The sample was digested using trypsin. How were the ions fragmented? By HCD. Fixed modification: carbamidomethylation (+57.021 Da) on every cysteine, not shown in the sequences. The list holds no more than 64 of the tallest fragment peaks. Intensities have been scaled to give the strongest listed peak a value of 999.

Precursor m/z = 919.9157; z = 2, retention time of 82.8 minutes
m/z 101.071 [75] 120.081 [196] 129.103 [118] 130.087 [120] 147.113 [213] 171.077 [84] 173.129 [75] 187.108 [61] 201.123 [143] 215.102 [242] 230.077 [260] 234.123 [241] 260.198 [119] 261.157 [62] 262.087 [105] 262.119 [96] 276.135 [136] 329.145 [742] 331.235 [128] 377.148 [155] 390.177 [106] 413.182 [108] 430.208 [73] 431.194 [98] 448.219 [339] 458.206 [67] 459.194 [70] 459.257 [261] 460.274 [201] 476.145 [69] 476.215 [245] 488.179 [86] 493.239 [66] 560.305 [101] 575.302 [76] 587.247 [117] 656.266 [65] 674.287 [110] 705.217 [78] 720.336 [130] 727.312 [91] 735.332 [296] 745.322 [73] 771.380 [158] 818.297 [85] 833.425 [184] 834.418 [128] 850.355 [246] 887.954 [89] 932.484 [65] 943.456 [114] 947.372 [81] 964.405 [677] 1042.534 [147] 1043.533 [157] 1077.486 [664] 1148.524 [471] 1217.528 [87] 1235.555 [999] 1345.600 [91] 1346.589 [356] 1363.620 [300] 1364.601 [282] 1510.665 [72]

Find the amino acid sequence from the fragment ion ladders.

Charge 2+ and m/z 919.9157 put the neutral mass of the precursor at 1837.817 Da.

y ions, from the C-terminus, starting at water plus a proton (19.018):
y1 147.113: +128.095 = K
y2 260.198: +113.085 = L/I
y3 331.235: +71.037 = A
y4 460.274: +129.039 = E
y5 575.302: +115.028 = D
y6 735.332: +160.030 = C(+57.02)
y7 850.355: +115.023 = D
y8 964.405: +114.050 = N
y9 1077.486: +113.081 = L/I
y10 1148.524: +71.038 = A
y11 1235.555: +87.031 = S
y12 1363.620: +128.065 = Q
Between the last y ion and the whole peptide (MH+): 475.20 = residues not identified by this step

The b ions, taken from the N-terminus, build up from a proton (1.007):
b2 215.102: +214.095 = a gap that may be D + V (this step gives no order)
b3 329.145: +114.043 = N
b4 476.215: +147.070 = F

These singly charged ions give only part of the sequence: [214.095 Da]NFQSALNDCDEALK. Each L may be isoleucine.

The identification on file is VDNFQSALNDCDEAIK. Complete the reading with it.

- VD: calculated 214.095, observed 214.095
Calculated mass 1837.815 Da; observed 1837.817 Da.

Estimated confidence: confident, 99%
Fragment ions:
1235.555: y11
329.145: b3
964.405: y8
1077.486: y9
1148.524: y10
1346.589: y12-NH3
448.219: a4
1363.620: y12
735.332: y6
230.077: int. DN
850.355: y7
476.215: b4
215.102: b2
234.123: int. NF-CO
147.113: y1
460.274: y4
120.081: immonium F
377.148: int. DNF
276.135: int. FQ
331.235: y3
130.087: y1-NH3
260.198: y2
129.103: y1-H2O
587.247: b5-NH3
674.287: b6-NH3
390.177: int. NFQ
262.119: int. NF
1345.600: y12-H2O
947.372: y8-NH3
575.302: y5
101.071: immonium Q
745.322: b7-NH3
1510.665: y13
459.194: b4-NH3
476.145: int. CDEA
458.206: b4-H2O
187.108: a2